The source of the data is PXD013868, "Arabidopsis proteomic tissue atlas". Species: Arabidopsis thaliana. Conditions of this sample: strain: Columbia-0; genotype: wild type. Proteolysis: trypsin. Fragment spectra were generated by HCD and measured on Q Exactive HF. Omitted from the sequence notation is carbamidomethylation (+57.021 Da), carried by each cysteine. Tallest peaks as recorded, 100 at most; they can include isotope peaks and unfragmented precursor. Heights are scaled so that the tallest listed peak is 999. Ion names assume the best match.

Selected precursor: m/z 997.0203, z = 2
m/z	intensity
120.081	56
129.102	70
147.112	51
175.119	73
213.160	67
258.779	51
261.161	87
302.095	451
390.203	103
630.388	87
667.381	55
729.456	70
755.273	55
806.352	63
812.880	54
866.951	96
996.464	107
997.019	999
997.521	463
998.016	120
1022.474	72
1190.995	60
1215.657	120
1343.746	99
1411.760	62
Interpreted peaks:
m/z 175.119: y1+ +R
m/z 630.388: y5+
m/z 729.456: y6+ +V
m/z 1215.657: y10+
m/z 1343.746: y11+ +K
m/z 866.951: y14++ +EME
m/z 261.161: b2+ +LF
m/z 390.203: b3+ +E
m/z 997.019: prec++
m/z 213.160: internal-LV
m/z 120.081: imm F
m/z 997.521: prec++ M+1
m/z 998.016: prec++ M+2
Peptide candidates:
  LFEMEKEDELVTQLLR, 90%
Modified residues: none; Backbone bonds with an ion: 7 of 15; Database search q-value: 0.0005; Precursor neutral mass: 1992.026 Da